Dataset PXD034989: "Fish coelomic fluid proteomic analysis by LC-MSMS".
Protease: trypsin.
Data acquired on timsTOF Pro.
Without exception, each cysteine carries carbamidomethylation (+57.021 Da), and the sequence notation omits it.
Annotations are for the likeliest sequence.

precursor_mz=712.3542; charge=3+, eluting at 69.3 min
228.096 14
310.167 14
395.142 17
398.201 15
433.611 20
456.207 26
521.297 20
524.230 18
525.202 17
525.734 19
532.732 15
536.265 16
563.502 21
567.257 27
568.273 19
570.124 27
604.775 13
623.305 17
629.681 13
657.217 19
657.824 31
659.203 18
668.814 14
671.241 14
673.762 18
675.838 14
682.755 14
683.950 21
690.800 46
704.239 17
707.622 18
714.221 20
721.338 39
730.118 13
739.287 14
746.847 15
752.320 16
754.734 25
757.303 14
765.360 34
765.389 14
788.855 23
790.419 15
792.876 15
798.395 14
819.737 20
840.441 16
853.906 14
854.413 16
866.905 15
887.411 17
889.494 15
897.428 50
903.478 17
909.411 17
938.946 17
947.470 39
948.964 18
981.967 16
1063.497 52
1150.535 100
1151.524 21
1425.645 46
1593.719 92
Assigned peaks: 721.338 y_5, 1063.497 y_8 +QDV, 1150.535 y_9 +S, 746.847 y_12++ +NDL, 1593.719 y_13 +T, 853.906 y_14++ +I, 897.428 y_15++ +S, 567.257 y_4-NH3, 623.305 y_10-H2O++, 788.855 y_13-NH3++, 854.413 b_8-H2O
Top hit: EIVSITNDLSQDVHYVM[Oxidation]R
Conf.: high, 90%
Could also be: none
Chemical formula: C91H147N25O32S | Mass error: +2.0 ppm | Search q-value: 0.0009 | Order taken from the database: E1-V3, N7-L9, Q11-V13, H14-R18